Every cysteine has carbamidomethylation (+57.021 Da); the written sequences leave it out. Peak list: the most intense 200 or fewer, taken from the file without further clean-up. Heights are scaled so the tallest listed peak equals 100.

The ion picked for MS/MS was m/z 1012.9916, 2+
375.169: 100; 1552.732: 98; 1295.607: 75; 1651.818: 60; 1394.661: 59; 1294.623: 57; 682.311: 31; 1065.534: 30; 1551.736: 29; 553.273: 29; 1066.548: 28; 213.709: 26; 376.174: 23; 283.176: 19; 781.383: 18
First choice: NLM(+15.99)VSAVNDGQVVEGGYTR 90%
Modifications: oxidation on M3; Molecular formula: C84H137N25O31S; Calculated monoisotopic mass: 2023.9633 Da; Intensity explained: 38%; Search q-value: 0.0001; Stretches of unproven order: N1-M3, S5-D9, G10-V12, G15-R19
Labelled peaks: b3+ (375.169) | b3+ M+1 (376.174) | y5+ (553.273) | y6+ (682.311) | y7+ (781.383) | y10+ (1065.534) | y15+ (1551.736)

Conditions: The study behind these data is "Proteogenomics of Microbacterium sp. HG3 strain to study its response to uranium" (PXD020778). Derived from Microbacterium sp. Sample details: strain: HG3. Proteins were proteolysed with trypsin. Mass spectrometer used: Q Exactive HF.